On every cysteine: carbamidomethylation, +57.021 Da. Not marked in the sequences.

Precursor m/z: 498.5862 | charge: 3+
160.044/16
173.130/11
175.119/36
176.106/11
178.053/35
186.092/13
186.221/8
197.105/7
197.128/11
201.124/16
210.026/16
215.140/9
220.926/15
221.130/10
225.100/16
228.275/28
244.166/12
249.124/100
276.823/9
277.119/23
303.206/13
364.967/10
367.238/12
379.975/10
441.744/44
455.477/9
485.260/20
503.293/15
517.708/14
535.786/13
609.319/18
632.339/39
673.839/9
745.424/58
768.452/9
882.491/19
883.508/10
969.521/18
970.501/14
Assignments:
* 175.119 = y1
* 503.293 = y4
* 632.339 = y5
* 745.424 = y6
* 882.491 = y7
* 441.744 = y7++
* 969.521 = y8
* 485.260 = y8++
* 535.786 = y9++
* 609.319 = y10++
* 673.839 = y11++
* 277.119 = b2
* 249.124 = a2
* 197.105 = int. SH-CO
* 197.128 = int. TL-H2O
* 215.140 = int. TL
* 225.100 = int. SH
Likeliest peptide: FEFTSHLENTLR
P(correct): 99%
Chemical formula: C67H100N18O21
Precursor mass error: +3.8 ppm
Matched intensity: 60%
Bonds covered: 9 of 11
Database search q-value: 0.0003
Residues whose order the peaks leave open: N9-L11

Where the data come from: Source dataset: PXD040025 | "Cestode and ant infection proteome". This one is from Temnothorax nylanderi. Protease used: trypsin. MS2 spectra: HCD, acquired on Q Exactive HF.